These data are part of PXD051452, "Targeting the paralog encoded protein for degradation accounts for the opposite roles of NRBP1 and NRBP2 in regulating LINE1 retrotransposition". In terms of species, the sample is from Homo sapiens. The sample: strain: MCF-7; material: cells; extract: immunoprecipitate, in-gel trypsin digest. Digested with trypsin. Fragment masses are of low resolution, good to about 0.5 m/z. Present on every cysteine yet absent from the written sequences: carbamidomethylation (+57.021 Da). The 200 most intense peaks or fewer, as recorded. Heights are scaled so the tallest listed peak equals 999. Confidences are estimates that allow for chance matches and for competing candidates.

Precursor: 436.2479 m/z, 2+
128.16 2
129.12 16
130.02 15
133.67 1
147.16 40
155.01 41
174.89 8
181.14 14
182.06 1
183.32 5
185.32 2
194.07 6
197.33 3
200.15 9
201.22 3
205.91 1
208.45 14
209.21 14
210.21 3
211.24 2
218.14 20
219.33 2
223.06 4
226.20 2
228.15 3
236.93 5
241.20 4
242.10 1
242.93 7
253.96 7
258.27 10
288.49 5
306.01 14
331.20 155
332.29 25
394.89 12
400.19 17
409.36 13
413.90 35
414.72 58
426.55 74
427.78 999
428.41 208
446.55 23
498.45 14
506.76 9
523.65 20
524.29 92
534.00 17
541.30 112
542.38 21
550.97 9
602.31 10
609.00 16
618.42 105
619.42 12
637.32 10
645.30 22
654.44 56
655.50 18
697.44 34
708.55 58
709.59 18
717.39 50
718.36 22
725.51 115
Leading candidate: (+26)-KVGDDIAK (prob. 90%)
PTMs: an acetaldehyde adduct on the N-terminus
Explained intensity: 35%
Protein match: Large ribosomal subunit protein uL11 (RPL12, P30050)
Location: 41-48
Species: Homo sapiens
Observed mass: 870.481 Da
Ions assigned:
y1 147.16
b1 155.01
y3 331.20
b5-NH3 524.29
b5 541.30
b5 isotope 542.38
y6 618.42
y6 isotope 619.42
b6 654.44
b6 isotope 655.50
a7 697.44
b7-NH3 708.55
b7-NH3 isotope 709.59
y7 717.39
y7 isotope 718.36
b7 725.51